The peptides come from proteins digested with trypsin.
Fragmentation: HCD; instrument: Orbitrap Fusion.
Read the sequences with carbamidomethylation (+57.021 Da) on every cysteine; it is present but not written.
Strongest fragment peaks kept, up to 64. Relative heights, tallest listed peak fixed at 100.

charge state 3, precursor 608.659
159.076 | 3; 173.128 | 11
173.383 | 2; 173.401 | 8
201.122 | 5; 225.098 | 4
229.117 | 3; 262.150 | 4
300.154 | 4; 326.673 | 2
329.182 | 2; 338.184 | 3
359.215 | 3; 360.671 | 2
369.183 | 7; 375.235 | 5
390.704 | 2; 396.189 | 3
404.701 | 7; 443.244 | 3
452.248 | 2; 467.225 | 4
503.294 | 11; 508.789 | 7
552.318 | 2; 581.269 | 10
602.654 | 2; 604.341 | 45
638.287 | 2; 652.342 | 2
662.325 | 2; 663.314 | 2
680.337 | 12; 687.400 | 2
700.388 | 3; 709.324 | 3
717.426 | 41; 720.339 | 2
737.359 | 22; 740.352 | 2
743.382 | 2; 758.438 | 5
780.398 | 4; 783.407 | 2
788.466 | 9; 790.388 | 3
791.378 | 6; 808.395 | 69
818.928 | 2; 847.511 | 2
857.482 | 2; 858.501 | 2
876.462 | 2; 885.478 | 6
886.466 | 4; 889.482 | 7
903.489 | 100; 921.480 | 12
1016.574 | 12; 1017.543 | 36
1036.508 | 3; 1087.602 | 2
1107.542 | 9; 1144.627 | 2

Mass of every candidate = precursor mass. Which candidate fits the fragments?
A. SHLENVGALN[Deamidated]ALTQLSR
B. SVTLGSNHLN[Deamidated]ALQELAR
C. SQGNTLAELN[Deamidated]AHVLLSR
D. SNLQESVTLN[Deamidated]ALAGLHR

A

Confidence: almost certain, 99%
Explained peaks: 173.13 [internal LS-28], 201.12 [internal LS], 225.10 [b2], 229.12 [internal LN[Deamidated]], 262.15 [y2], 300.15 [internal ALN[Deamidated]], 329.18 [internal QLS], 338.18 [b3], 359.22 [y6^2+], 360.67 [b7-17^2+], 369.18 [b7^2+], 375.24 [y3], 396.19 [b8-17^2+], 404.70 [b8^2+], 443.24 [y8-18^2+], 452.25 [y8^2+], 467.23 [b4], 503.29 [y4], 508.79 [y9^2+], 581.27 [b5], 602.65 [parent-18^3+], 604.34 [y5], 652.34 [b13-18^2+], 662.33 [b6-18], 663.31 [b6-17], 680.34 [b6], 717.43 [y6], 737.36 [b7], 780.40 [a8], 788.47 [y7], 790.39 [b8-18], 808.40 [b8], 885.48 [y8-18], 886.47 [y8-17], 903.49 [y8], 921.48 [b9], 1016.57 [y9], 1036.51 [b10], 1087.60 [y10], 1107.54 [b11], 1144.63 [y11]